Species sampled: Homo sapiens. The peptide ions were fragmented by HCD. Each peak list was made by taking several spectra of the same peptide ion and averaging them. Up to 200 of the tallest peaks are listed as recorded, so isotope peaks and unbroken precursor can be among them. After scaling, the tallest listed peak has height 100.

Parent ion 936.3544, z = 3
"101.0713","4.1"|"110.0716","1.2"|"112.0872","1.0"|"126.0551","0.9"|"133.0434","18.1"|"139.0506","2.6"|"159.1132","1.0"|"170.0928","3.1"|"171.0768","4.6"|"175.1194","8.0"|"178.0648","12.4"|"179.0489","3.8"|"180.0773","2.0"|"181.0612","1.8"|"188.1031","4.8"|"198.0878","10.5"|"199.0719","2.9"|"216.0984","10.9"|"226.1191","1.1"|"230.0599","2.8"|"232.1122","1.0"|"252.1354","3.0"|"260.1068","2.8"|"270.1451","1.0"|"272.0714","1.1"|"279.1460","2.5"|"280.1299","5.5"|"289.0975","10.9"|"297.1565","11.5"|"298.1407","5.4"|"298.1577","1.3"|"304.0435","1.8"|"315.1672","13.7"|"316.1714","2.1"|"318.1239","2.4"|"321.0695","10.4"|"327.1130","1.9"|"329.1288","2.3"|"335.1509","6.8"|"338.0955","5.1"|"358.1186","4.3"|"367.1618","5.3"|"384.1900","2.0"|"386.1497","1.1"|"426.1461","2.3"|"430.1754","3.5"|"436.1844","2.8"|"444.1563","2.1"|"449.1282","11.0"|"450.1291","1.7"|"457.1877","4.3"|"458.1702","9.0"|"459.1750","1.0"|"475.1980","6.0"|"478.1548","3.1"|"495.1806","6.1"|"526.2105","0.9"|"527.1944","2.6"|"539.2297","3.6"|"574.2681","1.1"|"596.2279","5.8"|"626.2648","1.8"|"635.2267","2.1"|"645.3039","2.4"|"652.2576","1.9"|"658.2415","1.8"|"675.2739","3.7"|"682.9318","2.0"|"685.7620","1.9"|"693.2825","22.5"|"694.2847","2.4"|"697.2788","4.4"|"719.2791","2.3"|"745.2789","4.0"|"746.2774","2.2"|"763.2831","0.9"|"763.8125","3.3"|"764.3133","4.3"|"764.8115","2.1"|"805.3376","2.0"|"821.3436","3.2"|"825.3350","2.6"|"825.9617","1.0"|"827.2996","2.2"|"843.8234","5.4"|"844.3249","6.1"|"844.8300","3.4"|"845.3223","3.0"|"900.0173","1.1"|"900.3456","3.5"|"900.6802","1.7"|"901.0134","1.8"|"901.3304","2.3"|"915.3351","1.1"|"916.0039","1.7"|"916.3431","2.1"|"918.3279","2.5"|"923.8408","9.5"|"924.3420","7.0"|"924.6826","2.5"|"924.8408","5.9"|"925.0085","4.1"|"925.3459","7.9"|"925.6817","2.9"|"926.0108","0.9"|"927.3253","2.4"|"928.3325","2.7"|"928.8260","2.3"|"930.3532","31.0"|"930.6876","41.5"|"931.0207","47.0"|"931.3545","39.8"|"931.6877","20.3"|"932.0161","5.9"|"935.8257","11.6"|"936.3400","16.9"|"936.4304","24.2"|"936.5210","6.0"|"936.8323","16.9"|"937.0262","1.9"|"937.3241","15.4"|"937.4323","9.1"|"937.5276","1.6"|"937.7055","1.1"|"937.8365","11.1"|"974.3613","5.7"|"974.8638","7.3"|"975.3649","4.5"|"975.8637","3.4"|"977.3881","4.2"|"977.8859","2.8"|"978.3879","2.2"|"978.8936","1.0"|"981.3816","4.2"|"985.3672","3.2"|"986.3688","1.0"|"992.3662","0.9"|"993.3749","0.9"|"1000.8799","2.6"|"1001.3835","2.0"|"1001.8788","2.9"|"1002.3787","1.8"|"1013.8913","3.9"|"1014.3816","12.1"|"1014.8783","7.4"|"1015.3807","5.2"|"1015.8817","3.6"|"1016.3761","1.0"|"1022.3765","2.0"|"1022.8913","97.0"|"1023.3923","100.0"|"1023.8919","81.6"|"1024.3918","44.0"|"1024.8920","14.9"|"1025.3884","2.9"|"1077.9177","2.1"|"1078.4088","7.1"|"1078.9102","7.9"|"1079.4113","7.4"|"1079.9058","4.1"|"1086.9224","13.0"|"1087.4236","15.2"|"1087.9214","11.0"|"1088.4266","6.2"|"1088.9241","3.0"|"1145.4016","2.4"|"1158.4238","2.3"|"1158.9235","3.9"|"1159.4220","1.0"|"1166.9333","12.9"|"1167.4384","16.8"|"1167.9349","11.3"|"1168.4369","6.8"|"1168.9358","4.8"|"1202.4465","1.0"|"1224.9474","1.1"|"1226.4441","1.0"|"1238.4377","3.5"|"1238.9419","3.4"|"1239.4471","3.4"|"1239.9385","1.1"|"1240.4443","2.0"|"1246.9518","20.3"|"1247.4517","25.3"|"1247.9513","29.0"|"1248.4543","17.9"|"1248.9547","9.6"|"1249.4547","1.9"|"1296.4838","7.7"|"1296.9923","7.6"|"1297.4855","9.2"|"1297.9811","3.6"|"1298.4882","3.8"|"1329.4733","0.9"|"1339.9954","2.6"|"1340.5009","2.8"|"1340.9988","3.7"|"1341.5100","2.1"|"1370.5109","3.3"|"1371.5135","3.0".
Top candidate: QSVC[Carbamidomethyl]C[Carbamidomethyl]QPTC[Carbamidomethyl]C[Carbamidomethyl]RPQC[Carbamidomethyl]C[Carbamidomethyl]QTTC[Carbamidomethyl]C[Carbamidomethyl]R
Posterior probability: 0.99
Not ruled out: none
Modified residues: carbamidomethylation on C4, carbamidomethylation on C5, carbamidomethylation on C9, carbamidomethylation on C10, carbamidomethylation on C14, carbamidomethylation on C15, carbamidomethylation on C19 and carbamidomethylation on C20
Elemental formula: C102H171N39O38S8
Theoretical neutral mass: 2806.0413 Da
Bond coverage: 19 of 20
Organism: Homo sapiens
Peaks accounted for: a1 = 101.0713, imm R-NH3 = 112.0872, imm C(cam) = 133.0434, y1 = 175.1194, a2 = 188.1031, b2-H2O = 198.0878, b2-NH3 = 199.0719, b2 = 216.0984, int. QP = 226.1191, int. VC[Carbamidomethyl]-CO = 232.1122, int. VC[Carbamidomethyl] = 260.1068, int. C[Carbamidomethyl]Q = 289.0975, b3-H2O = 297.1565, b3-NH3 = 298.1407, b3-H2O M+1 = 298.1577, b3 = 315.1672, b3 M+1 = 316.1714, y2-NH3 = 318.1239, int. C[Carbamidomethyl]C[Carbamidomethyl] = 321.0695, y2 = 335.1509, int. C[Carbamidomethyl]QP = 386.1497, int. C[Carbamidomethyl]C[Carbamidomethyl]Q = 449.1282, int. C[Carbamidomethyl]C[Carbamidomethyl]Q M+1 = 450.1291, b4-H2O = 457.1877, b4-NH3 = 458.1702, b4-NH3 M+1 = 459.1750, b4 = 475.1980, y3-NH3 = 478.1548, y3 = 495.1806, y4 = 596.2279, b5 = 635.2267, int. PTC[Carbamidomethyl]C[Carbamidomethyl]R = 675.2739, y10++ = 685.7620, y5 = 697.2788, b11++ = 719.2791, b6-H2O = 745.2789, b6-H2O M+1 = 746.2774, b6 = 763.2831, y11++ = 763.8125, y11++ M+1 = 764.3133, y11++ M+2 = 764.8115, y6 = 825.3350, y12++ = 843.8234, y12++ M+1 = 844.3249, y12++ M+2 = 844.8300, y12++ M+3 = 845.3223, y13-NH3++ = 915.3351, y13++ = 923.8408, y13++ M+1 = 924.3420, y13++ M+2 = 924.8408, y13++ M+3 = 925.3459, parent-H2O+++ = 930.3532, parent-H2O+++ M+1 = 930.6876, parent-H2O+++ M+2 = 931.0207, parent-H2O+++ M+3 = 931.3545, y14++ = 974.3613, y14++ M+1 = 974.8638, y14++ M+2 = 975.3649, y14++ M+3 = 975.8637, y7 = 985.3672, y7 M+1 = 986.3688, y15-H2O++ = 1013.8913, y15-NH3++ = 1014.3816, y15-NH3++ M+1 = 1014.8783, y15-NH3++ M+2 = 1015.3807, y15-NH3++ M+3 = 1015.8817, y15++ = 1022.8913, y15++ M+1 = 1023.3923, y15++ M+2 = 1023.8919, y15++ M+3 = 1024.3918, y16-H2O++ = 1077.9177, y16-NH3++ = 1078.4088, y16-NH3++ M+1 = 1078.9102, y16-NH3++ M+2 = 1079.4113, y16-NH3++ M+3 = 1079.9058, y16++ = 1086.9224, y16++ M+1 = 1087.4236, y16++ M+2 = 1087.9214, y16++ M+3 = 1088.4266, y8 = 1145.4016, y17-NH3++ = 1158.4238, y17-NH3++ M+1 = 1158.9235, y17-NH3++ M+2 = 1159.4220, y17++ = 1166.9333, y17++ M+1 = 1167.4384, y17++ M+2 = 1167.9349, y17++ M+3 = 1168.4369, y18-NH3++ = 1238.4377, y18-NH3++ M+1 = 1238.9419, y18-NH3++ M+2 = 1239.4471, y18-NH3++ M+3 = 1239.9385, y18++ = 1246.9518, y18++ M+1 = 1247.4517, y18++ M+2 = 1247.9513, y18++ M+3 = 1248.4543, y19++ = 1296.4838, y19++ M+1 = 1296.9923, y19++ M+2 = 1297.4855, y19++ M+3 = 1297.9811, y20++ = 1339.9954, y20++ M+1 = 1340.5009, y20++ M+2 = 1340.9988, y20++ M+3 = 1341.5100, y10 = 1370.5109, y10 M+1 = 1371.5135